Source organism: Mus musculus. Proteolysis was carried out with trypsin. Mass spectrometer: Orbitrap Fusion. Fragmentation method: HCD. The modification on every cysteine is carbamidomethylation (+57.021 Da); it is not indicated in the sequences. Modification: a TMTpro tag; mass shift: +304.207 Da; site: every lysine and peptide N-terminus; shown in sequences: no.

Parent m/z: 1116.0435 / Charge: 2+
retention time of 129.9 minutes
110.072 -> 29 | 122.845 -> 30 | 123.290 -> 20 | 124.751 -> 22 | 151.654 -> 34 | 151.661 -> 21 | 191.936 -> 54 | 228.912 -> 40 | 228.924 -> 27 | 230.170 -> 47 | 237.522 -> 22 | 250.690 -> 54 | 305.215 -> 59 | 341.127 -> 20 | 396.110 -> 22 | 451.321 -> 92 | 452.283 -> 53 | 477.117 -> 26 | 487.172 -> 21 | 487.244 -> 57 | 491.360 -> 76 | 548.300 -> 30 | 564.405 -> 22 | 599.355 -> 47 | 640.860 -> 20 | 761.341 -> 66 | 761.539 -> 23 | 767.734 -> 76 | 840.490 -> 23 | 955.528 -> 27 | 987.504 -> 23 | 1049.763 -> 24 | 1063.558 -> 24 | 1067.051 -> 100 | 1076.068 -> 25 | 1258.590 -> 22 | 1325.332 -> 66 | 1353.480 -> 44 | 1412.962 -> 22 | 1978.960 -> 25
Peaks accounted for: {"451.321": "y(1) +K", "564.405": "y(2) +L", "452.283": "b(1) +F", "599.355": "b(2) +F", "840.490": "b(4) +IQ", "955.528": "b(5) +D", "1063.558": "y(7)-H3PO4", "1067.051": "p-H3PO4++", "305.215": "cleaved tag"}
Proposed sequence: FFIQDDDS[Phospho]GEELK [confident]
Mods: phosphorylation on S8
Molecular formula: C84[13C]14H150N17[15N]4O35P
Matched intensity: 29%
Cleavages seen: 6 of 12
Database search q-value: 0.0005
Protein match: Calmodulin-binding transcription activator 2 (Camta2, Q80Y50)
Protein positions: 448-460
Species: Mus musculus
Neutral mass: 2230.072 Da
Order not shown by the fragments: I3-Q4, D6-E11